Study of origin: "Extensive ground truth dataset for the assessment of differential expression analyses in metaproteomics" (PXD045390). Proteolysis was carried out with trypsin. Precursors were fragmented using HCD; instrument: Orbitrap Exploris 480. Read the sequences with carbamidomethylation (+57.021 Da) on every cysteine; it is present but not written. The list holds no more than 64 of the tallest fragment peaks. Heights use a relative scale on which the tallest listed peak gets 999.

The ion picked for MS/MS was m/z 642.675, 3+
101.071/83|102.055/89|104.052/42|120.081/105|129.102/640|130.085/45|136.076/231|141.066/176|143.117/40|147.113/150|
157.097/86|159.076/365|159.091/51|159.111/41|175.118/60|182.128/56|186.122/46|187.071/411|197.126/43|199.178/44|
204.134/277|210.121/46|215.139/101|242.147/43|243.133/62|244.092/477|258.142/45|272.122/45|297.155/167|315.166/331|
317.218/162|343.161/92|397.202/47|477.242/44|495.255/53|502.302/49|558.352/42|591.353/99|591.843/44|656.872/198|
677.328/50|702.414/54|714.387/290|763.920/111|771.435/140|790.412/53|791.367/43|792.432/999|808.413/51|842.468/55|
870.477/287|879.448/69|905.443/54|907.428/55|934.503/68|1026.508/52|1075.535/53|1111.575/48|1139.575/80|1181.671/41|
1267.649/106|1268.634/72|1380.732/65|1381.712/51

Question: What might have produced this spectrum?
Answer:
#1 GEGVGVDMPARGEILQIGK	0.99

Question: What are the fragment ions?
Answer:
ion	m/z
imm(Q)	101.071
imm(E)	102.055
imm(M)	104.052
y1-H2O	129.102
y1-NH3	130.085
y1	147.113
internal GV	157.097
a2	159.076
y3++	159.111
y2-H2O	186.122
b2	187.071
y2	204.134
internal EI-CO	215.139
internal EI	243.133
b3	244.092
internal GVD	272.122
a4	315.166
y3	317.218
b4	343.161
y11++	591.353
y12++	656.872
y13++	714.387
y14++	763.920
y15++	792.432
y17++	870.477

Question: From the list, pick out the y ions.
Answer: y1, y2, y3, y11, y12, y13, y14, y15 and y17.